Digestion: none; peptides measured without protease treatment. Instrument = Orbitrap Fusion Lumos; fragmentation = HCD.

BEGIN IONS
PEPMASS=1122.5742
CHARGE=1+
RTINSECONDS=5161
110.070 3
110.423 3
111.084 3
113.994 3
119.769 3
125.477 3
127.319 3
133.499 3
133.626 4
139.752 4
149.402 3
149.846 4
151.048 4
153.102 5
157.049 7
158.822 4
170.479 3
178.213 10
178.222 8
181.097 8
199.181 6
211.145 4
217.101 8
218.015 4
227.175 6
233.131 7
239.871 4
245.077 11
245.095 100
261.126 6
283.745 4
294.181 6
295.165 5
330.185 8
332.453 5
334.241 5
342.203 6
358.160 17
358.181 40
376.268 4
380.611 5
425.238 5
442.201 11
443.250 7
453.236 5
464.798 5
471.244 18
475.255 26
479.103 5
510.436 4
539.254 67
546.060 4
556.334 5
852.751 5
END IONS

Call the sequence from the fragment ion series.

Since the precursor at m/z 1122.5742 has charge 1+, its neutral mass is 1121.567 Da.

y series, read from the C-terminus, starting from water plus a proton (19.018):
y2 295.165: +276.147 = a gap, perhaps L/I + Y
y3 442.201: +147.036 = M(+15.99)
y4 539.254: +97.053 = P
Beyond the last y ion, up to the whole peptide (MH+): 583.32 = residues left unassigned

b fragments, read from the N-terminus, starting with one proton (1.007):
b2 227.175: +226.168 = perhaps L/I + L/I
b3 342.203: +115.028 = D
b4 471.244: +129.041 = E

The complement of y 539.254 lies 113.08 from b 471.244: L/I

What the steps support is <226.168>DELPM[Oxidation]<276.147>; they leave the rest open. Each L may be isoleucine.

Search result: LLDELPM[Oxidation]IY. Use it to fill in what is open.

226.168 Da is LL, whose residues add up to 226.168.
276.147 Da is IY, whose residues add up to 276.147.
The peptide's calculated mass is 1121.568 Da.

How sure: very high
Fragment ions: 539.254 = y4, 358.181 = int(LPM[Oxidation]), 475.255 = y4-CH4SO, 471.244 = b4, 358.160 = int(LDE), 442.201 = y3, 443.250 = a4, 227.175 = b2, 199.181 = a2, 342.203 = b3, 453.236 = b4-H2O, 295.165 = y2